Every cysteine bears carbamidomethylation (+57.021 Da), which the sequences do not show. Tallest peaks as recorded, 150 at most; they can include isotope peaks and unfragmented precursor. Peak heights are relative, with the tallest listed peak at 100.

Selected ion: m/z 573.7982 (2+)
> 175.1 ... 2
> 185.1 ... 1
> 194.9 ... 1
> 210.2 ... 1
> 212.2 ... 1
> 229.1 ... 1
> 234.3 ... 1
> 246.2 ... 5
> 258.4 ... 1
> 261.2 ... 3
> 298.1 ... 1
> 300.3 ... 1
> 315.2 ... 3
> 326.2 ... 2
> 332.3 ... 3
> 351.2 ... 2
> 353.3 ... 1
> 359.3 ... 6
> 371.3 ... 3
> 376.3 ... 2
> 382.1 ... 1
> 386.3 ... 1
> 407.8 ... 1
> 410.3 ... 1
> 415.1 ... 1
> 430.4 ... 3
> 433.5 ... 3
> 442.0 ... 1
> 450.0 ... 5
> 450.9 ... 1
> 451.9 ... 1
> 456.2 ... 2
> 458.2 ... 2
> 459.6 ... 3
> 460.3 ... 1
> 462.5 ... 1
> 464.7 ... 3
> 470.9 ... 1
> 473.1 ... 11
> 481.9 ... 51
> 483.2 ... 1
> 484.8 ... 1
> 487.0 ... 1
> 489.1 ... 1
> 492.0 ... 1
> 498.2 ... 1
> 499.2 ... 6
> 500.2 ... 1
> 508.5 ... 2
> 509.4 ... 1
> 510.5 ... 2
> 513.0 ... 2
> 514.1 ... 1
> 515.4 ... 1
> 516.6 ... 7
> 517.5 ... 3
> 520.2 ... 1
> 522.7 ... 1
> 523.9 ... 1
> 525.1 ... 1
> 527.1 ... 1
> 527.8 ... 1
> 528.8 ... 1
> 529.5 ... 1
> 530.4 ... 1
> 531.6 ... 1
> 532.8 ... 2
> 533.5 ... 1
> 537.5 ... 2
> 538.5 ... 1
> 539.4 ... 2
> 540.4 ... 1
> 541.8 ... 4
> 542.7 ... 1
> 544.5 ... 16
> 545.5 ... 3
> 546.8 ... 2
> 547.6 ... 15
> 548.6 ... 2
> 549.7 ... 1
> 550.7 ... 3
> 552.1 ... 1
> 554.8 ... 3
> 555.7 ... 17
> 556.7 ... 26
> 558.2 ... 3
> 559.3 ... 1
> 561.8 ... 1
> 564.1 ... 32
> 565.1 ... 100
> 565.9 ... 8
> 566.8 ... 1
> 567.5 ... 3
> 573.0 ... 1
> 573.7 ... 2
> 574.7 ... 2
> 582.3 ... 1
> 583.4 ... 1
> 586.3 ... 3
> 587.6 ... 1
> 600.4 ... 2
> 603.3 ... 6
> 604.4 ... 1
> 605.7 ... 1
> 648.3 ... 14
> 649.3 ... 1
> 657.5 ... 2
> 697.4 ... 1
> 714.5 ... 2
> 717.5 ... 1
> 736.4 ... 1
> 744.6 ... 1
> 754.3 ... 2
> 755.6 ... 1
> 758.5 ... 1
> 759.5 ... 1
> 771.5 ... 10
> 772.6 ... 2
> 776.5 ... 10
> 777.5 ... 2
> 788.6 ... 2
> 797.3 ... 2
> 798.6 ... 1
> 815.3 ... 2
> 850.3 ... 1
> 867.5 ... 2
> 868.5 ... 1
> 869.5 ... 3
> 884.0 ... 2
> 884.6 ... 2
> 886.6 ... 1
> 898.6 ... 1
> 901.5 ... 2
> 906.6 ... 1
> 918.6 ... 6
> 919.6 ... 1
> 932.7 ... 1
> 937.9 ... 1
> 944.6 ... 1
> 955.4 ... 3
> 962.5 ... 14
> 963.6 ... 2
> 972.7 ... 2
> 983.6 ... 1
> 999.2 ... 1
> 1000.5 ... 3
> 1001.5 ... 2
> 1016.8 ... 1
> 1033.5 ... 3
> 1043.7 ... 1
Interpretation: IAWQTNTANK
Confidence: almost certain, 99%
Theoretical neutral mass: 1145.5829 Da
Error: -0.9 ppm
Share of listed intensity explained: 41%
Bonds covered: 9 of 9
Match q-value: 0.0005
Annotation:
- y2, 261.2
- y3-NH3, 315.2
- y3, 332.3
- b3, 371.3
- y8++, 481.9
- b4, 499.2
- b4 isotope, 500.2
- parent-H2O++, 565.1
- b5, 600.4
- y6, 648.3
- y6 isotope, 649.3
- b6, 714.5
- y7, 776.5
- y7 isotope, 777.5
- b8-NH3, 869.5
- y8, 962.5
- y8 isotope, 963.6
- b9, 1000.5
- b9 isotope, 1001.5
- y9, 1033.5

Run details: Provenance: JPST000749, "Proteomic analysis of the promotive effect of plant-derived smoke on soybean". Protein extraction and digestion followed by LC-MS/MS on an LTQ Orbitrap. Recorded for this sample: organism: Glycine max (soybean). The sample was digested using trypsin. The experiment used LTQ Orbitrap as its mass spectrometer. Fragment m/z values are accurate only to about 0.5.